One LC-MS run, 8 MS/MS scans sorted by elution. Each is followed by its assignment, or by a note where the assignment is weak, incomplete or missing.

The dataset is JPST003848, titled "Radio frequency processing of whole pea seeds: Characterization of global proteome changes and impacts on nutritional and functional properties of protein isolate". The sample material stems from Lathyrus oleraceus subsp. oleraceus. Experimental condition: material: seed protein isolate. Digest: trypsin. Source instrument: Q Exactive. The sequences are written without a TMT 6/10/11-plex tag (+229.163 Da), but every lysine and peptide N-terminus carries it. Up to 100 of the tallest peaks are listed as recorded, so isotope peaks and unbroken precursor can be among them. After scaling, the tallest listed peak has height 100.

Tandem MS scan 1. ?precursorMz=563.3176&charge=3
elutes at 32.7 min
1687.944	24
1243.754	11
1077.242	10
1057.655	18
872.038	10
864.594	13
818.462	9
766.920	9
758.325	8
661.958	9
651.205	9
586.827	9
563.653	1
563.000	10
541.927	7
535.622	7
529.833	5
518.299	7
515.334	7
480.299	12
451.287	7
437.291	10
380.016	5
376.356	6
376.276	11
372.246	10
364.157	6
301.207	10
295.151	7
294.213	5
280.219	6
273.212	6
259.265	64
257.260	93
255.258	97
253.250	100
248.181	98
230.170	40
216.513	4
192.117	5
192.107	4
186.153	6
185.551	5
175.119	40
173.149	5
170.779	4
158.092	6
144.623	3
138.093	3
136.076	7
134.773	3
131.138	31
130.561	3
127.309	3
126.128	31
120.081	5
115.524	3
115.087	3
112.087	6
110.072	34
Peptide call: no peptide assigned

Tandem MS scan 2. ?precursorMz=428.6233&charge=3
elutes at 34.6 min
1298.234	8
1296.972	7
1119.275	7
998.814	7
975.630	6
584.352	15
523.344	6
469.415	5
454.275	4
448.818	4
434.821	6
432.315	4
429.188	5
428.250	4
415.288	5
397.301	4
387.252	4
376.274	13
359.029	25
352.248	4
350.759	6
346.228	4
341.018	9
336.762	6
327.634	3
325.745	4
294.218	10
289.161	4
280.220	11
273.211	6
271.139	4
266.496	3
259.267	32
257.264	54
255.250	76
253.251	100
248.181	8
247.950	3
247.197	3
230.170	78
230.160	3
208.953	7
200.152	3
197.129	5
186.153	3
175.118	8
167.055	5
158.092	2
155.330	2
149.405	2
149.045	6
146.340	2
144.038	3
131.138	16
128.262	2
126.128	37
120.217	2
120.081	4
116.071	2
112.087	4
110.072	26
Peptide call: KIPVVNR, moderate
Assignments: 112.087 [imm R-NH3], 126.128 [reporter ion], 131.138 [reporter ion], 158.092 [y1-NH3], 175.118 [y1], 230.170 [whole tag], 289.161 [y2], 294.218 [b1^2], 350.759 [b2^2], 448.818 [b4^2], 584.352 [y5]

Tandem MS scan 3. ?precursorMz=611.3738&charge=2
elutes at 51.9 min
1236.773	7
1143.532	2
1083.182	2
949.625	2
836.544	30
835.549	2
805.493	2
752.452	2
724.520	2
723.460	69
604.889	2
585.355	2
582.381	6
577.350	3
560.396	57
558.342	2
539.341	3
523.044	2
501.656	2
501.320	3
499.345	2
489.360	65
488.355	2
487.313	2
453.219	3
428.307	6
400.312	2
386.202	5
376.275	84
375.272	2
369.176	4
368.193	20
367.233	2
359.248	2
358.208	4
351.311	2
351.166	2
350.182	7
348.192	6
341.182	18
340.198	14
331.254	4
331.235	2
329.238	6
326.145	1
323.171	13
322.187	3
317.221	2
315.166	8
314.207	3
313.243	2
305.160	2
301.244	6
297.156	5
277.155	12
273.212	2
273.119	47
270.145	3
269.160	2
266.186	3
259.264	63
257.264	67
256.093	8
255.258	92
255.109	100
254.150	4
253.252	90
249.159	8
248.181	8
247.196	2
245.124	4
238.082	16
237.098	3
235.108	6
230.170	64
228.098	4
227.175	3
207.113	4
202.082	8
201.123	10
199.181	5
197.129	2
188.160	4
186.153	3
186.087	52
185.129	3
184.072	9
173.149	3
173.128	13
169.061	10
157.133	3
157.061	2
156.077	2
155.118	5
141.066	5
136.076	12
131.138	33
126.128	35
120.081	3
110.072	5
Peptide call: no confident match

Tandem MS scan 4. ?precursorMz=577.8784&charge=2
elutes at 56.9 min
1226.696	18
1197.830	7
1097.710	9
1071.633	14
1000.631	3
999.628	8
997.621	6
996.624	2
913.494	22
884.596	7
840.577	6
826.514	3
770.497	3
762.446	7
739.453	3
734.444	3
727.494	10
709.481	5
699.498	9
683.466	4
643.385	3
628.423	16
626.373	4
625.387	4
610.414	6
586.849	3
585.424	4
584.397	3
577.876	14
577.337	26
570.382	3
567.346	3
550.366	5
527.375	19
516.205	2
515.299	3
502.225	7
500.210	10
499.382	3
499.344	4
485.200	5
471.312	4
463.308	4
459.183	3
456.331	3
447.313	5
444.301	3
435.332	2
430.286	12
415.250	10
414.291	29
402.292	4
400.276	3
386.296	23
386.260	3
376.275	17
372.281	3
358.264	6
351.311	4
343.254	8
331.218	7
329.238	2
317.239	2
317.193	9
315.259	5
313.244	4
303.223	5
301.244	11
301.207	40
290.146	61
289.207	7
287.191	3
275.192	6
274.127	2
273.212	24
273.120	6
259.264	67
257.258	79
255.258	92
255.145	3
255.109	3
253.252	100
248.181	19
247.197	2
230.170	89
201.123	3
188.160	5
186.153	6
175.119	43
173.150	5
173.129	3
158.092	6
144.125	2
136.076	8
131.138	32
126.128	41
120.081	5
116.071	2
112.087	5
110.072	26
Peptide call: VAAVLSIPR, moderate
Assignments: 112.087 [imm R-NH3], 126.128 [reporter ion], 131.138 [reporter ion], 158.092 [y1-NH3], 175.119 [y1], 230.170 [whole tag], 255.145 [y2-NH3], 301.244 [a1], 329.238 [b1], 372.281 [a2], 400.276 [b2], 471.312 [b3], 570.382 [b4], 577.876 [prec^2], 683.466 [b5], 770.497 [b6], 826.514 [y8]

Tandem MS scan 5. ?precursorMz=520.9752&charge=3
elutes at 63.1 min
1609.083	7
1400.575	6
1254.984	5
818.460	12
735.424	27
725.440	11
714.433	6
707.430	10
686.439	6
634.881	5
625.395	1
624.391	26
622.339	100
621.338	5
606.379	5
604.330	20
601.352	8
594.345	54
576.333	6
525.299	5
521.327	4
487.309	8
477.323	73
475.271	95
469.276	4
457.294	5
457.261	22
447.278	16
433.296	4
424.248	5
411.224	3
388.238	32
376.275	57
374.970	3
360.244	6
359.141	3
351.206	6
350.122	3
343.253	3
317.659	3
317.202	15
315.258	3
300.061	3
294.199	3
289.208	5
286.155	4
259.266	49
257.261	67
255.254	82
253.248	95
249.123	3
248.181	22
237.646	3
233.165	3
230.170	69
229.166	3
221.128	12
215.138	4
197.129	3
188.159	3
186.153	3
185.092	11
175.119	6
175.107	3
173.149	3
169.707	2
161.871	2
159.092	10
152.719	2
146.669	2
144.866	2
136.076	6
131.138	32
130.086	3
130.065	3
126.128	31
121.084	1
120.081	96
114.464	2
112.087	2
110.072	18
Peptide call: SASFLTTFTK, very strong
Precursor error: +4.7 ppm; From protein: glycerophosphodiester phosphodiesterase (KIW84_020282, A0A9D5B2C6)
Assignments: 120.081 [imm F], 121.084 [imm F+i], 126.128 [reporter ion], 131.138 [reporter ion], 197.129 [internal LT-H2O], 215.138 [internal LT], 221.128 [internal TF-CO], 230.170 [whole tag], 249.123 [internal TF], 289.208 [a1], 317.202 [b1], 360.244 [a2], 376.275 [y1], 388.238 [b2], 447.278 [a3], 457.261 [b3-H2O], 475.271 [b3], 477.323 [y2], 594.345 [a4], 604.330 [b4-H2O], 606.379 [y3-H2O], 622.339 [b4], 624.391 [y3], 625.395 [y3+i], 707.430 [y4-H2O], 725.440 [y4], 735.424 [b5], 818.460 [b6-H2O]

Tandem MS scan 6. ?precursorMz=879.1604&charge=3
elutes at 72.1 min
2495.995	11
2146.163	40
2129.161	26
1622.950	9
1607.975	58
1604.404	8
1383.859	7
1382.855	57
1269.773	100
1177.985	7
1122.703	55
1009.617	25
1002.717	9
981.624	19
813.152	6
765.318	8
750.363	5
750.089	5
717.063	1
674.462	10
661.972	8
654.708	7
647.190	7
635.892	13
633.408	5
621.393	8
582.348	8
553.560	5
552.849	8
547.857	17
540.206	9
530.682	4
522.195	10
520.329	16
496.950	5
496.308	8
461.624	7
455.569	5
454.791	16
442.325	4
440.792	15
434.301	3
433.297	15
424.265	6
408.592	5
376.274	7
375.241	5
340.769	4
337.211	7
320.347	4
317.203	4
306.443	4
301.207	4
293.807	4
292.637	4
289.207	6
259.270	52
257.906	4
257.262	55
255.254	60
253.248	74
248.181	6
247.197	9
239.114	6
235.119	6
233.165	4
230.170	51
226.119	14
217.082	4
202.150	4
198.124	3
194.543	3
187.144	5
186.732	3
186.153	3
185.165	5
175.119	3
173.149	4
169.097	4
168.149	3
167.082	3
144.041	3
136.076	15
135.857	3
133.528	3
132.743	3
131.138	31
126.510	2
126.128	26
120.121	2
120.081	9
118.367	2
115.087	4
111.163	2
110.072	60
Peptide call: not identified

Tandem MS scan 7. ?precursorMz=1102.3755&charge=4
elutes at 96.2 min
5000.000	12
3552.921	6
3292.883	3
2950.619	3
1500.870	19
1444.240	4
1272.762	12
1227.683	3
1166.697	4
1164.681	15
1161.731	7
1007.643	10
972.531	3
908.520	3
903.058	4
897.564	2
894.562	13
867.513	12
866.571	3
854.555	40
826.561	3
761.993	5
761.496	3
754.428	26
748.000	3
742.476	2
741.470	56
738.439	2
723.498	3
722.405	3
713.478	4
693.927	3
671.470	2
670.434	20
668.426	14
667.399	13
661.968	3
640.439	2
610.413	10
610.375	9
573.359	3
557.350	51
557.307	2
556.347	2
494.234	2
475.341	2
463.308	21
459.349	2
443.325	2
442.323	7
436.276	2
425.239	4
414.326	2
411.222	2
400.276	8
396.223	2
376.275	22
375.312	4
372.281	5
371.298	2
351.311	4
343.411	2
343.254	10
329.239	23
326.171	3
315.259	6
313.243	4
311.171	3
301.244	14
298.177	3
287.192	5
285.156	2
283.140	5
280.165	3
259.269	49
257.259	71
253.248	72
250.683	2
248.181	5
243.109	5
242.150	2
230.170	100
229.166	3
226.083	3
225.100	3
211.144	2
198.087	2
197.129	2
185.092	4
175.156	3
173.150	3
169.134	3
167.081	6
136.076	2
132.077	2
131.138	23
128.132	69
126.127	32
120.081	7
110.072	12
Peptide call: none found

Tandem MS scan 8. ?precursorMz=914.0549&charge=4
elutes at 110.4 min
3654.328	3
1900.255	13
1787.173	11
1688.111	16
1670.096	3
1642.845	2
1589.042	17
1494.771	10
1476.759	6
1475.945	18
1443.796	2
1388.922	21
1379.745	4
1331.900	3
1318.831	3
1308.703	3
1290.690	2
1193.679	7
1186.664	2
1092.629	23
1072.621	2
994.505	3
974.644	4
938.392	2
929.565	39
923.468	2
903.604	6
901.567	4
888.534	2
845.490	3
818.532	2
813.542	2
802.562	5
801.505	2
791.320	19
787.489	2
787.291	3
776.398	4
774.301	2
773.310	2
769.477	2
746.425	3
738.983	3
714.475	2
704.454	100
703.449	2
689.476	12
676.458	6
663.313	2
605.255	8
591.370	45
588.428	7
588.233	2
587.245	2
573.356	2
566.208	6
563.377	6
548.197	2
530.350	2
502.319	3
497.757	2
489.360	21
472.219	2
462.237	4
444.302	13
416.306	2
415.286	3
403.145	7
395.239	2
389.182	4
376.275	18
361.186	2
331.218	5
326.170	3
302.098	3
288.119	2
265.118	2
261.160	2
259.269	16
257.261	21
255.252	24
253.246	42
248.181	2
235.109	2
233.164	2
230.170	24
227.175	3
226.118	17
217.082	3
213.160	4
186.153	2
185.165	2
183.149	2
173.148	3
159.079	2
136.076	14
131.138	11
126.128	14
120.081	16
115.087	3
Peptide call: no reliable match
Seems to contain ions of: TLFLPQYTDADFILVVLSGKATLTVLK, 4+, precursor 914.30. Ions: 376.275 [y1], 444.302 [b2], 489.360 [y2], 588.428 [y3], 591.370 [b3], 689.476 [y4], 704.454 [b4], 801.505 [b5], 802.562 [y5], 903.604 [y6], 929.565 [b6], 974.644 [y7], 1092.629 [b7], 1193.679 [b8], 1308.703 [b9], 1331.900 [y8], 1379.745 [b10], 1388.922 [y9], 1494.771 [b11], 1589.042 [y11], 1688.111 [y12], 1787.173 [y13], 1900.255 [y14]